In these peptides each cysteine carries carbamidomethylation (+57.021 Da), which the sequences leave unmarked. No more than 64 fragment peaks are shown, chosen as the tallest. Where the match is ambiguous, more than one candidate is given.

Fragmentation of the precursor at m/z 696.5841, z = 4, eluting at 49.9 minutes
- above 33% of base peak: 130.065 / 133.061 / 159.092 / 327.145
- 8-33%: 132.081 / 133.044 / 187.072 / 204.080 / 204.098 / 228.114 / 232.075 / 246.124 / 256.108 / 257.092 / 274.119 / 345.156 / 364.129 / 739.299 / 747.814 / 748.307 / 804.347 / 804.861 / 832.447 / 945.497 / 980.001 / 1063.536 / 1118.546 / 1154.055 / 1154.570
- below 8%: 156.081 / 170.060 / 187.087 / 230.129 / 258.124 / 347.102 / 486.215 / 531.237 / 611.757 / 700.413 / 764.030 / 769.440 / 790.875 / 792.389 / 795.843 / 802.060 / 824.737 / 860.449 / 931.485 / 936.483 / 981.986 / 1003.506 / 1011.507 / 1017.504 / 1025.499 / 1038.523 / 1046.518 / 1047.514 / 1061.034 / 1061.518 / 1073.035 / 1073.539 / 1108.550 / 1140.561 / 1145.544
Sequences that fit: {"WSAWSGSAGHHSDQLLSFRPVLCAN": "strong"}
PTMs: only the fixed ones
Monoisotopic mass: 2782.3034 Da
Cleavages seen: 11 of 24
Taxon: Bos taurus
Observed mass: 2782.307 Da
What each peak is: {"imm(C(cam))": 133.044, "y(1)": 133.061, "imm(W)": 159.092, "y(2)-NH3": 187.072, "internal CA-CO": 204.080, "y(2)": 204.098, "internal AW-CO": 230.129, "internal CA": 232.075, "a(2)": 246.124, "b(2)-H2O": 256.108, "internal AW": 258.124, "b(2)": 274.119, "b(3)-H2O": 327.145, "b(3)": 345.156, "y(3)-NH3": 347.102, "y(3)": 364.129, "b(4)": 531.237, "b(14)-NH3++": 739.299, "b(14)++": 747.814, "b(15)-NH3++": 795.843, "b(15)++": 804.347, "y(18)++": 1011.507, "y(9)-NH3": 1046.518, "y(9)-NH3 isotope": 1047.514, "y(9)": 1063.536, "b(21)-NH3++": 1145.544, "b(21)++": 1154.055}

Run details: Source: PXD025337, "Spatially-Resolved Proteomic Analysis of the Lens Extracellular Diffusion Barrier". This one is from Bos taurus. The sample: material: lens cortex (laser capture microdissected). Protease: trypsin. The instrument was Q Exactive Plus, and the fragmentation method was HCD.